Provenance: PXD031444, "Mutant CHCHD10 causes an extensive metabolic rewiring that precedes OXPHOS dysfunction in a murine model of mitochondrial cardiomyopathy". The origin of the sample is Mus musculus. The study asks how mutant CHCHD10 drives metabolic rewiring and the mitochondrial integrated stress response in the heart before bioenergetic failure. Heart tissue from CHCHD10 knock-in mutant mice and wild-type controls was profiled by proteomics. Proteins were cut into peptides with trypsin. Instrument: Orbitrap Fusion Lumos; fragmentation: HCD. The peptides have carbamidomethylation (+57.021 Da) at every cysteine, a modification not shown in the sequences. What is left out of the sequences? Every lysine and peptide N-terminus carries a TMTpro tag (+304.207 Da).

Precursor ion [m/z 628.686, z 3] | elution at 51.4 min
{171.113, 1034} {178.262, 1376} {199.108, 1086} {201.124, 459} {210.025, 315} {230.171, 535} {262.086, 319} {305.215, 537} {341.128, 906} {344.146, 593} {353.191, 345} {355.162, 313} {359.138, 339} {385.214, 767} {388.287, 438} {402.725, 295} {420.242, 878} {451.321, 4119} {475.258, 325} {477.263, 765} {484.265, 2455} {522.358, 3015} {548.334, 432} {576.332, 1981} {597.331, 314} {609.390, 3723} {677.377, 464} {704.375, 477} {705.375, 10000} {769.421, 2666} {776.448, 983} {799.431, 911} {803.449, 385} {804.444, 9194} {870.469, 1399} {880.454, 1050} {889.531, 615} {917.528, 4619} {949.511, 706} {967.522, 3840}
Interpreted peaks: {"451.32": "y1 +K", "522.36": "y2 +A", "609.39": "y3 +S", "769.42": "y4 +C", "385.21": "y4(2+)", "870.47": "y5 +T", "967.52": "y6 +P", "484.27": "y6(2+)", "420.24": "b1 +D", "477.26": "b2 +G", "576.33": "b3 +V", "705.38": "b4 +E", "804.44": "b5 +V", "917.53": "b6 +L", "949.51": "y6-H2O", "475.26": "y6-H2O(2+)", "548.33": "a3", "677.38": "a4", "776.45": "a5", "889.53": "a6", "171.11": "PT-CO internal", "199.11": "PT internal", "262.09": "TC internal", "341.13": "PTC-H2O internal", "359.14": "PTC internal", "305.22": "cleaved tag"}
Proposed peptide: DGVEVLPTCSAK
Certainty: very strong, 99%
Theoretical neutral mass: 1883.0319 Da
Matched intensity: 88%
Bonds covered: 11 of 11
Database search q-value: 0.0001
Stretches of unproven order: none